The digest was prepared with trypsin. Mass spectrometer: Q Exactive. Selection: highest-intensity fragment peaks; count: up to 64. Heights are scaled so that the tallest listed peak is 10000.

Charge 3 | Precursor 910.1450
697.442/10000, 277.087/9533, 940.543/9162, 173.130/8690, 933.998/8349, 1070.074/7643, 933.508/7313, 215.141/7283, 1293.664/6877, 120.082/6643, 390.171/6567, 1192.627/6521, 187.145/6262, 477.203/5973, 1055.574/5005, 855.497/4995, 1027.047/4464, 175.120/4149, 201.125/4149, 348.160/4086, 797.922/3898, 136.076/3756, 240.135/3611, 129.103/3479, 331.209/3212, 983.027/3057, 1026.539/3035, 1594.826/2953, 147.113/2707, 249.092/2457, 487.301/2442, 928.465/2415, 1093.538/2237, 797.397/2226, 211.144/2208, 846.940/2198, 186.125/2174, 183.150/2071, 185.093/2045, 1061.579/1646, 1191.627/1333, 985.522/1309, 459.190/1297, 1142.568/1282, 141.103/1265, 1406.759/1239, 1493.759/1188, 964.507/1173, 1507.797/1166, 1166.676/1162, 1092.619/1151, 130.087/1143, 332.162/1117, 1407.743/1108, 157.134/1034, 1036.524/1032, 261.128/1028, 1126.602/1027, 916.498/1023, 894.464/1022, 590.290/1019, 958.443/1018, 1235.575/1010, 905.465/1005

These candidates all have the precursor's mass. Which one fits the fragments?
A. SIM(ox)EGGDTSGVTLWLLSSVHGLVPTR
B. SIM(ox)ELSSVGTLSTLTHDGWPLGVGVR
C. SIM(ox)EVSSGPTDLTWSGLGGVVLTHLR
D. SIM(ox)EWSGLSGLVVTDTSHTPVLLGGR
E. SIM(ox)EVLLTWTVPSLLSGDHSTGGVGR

Best fit: B
Matched b and y ion counts: 5 for A, 21 for B, 5 for C, 5 for D and 7 for E.

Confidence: confident, 99%
Assigned peaks: 697.442 y7; 277.087 internal-M(ox)E; 940.543 y9; 173.130 a2; 1070.074 y21 2+; 933.508 y18 2+; 215.141 internal-TL; 1293.664 y12; 390.171 internal-IM(ox)E; 1192.627 y11; 187.145 internal-TL-CO; 477.203 b4; 1055.574 y10; 1027.047 y20 2+ isotope; 175.120 y1; 201.125 b2; 348.160 b3; 797.922 y15 2+; 331.209 y3; 983.027 y19 2+; 1026.539 y20 2+; 1594.826 y15; 249.092 internal-M(ox)E-CO; 487.301 y5; 211.144 internal-PL; 183.150 internal-PL-CO; 459.190 b4-H2O; 1406.759 y13; 1507.797 y14; 261.128 internal-IM(ox); 1126.602 y22 2+; 590.290 b5